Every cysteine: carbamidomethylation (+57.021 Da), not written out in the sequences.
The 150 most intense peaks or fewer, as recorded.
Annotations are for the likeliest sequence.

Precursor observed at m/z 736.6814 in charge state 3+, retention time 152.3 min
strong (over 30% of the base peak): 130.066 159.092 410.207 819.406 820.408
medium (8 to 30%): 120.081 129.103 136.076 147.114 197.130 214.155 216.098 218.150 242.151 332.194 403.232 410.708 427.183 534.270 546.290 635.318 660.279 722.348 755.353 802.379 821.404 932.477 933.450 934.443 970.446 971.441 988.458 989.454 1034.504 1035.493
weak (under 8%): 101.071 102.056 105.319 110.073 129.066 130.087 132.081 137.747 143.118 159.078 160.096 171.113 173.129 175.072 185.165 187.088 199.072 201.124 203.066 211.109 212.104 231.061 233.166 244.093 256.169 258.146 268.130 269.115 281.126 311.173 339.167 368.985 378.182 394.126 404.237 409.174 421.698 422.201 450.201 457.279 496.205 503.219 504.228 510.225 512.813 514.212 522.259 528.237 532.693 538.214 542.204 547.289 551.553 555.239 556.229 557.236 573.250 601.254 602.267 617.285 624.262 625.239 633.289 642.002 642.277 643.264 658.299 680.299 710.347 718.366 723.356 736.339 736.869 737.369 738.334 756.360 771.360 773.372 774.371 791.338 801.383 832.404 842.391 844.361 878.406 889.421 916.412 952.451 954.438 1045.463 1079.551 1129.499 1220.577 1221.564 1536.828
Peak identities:
y(1) 147.114
y(2) 218.150
y(3) 332.194
y(4) 403.232
y(5) 534.270
y(6) 635.318
y(7) 722.348
y(8) 819.406
y(8)^2 410.207
y(9) 933.450
y(10) 1034.504
y(11) 1220.577
b(2) 242.151
b(5) 573.250
b(6) 660.279
b(7) 773.372
b(9) 988.458
y(1)-H2O 129.103
y(1)-NH3 130.087
y(2)-NH3 201.124
y(8)-H2O 801.383
y(8)-NH3 802.379
y(9)-NH3 916.412
b(3)-H2O 339.167
b(4)-NH3 427.183
b(5)-H2O 555.239
b(5)-NH3 556.229
b(6)-H2O 642.277
b(6)-NH3 643.264
b(7)-H2O 755.353
b(8)-H2O 842.391
b(9)-H2O 970.446
a(1) 101.071
a(2) 214.155
int N(deam)S-CO 175.072
int N(deam)S 203.066
int NP 212.104
int SQ 216.098
imm(E) 102.056
imm(W) 159.092
imm(W) 13C 160.096
y(4) 13C 404.237
y(8)^2 13C 410.708
y(7) 13C 723.356
b(7)-H2O 13C 756.360
b(7) 13C 774.371
y(8) 13C 820.408
y(8) 13C2 821.404
b(9)-H2O 13C 971.441
b(9) 13C 989.454
Candidates:
1. QLN(deam)SESLSQWTNPSTMANAK [0.98]
Modified residues: deamidation on N3
Elemental formula: C92H146N26O35S
Calculated mass: 2207.0165 Da
Share of listed intensity explained: 65%
Bonds covered: 15 of 19
Taxon: Homo sapiens
Stretches of unproven order: Q1-L2, N3-E5, S8-Q9

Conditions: Derived from Homo sapiens. Recorded for this sample: material: colorectal tissue, microdissected cells (FFPE); clinical group: adenoma. The digesting enzyme was trypsin. Method used for fragmentation: HCD.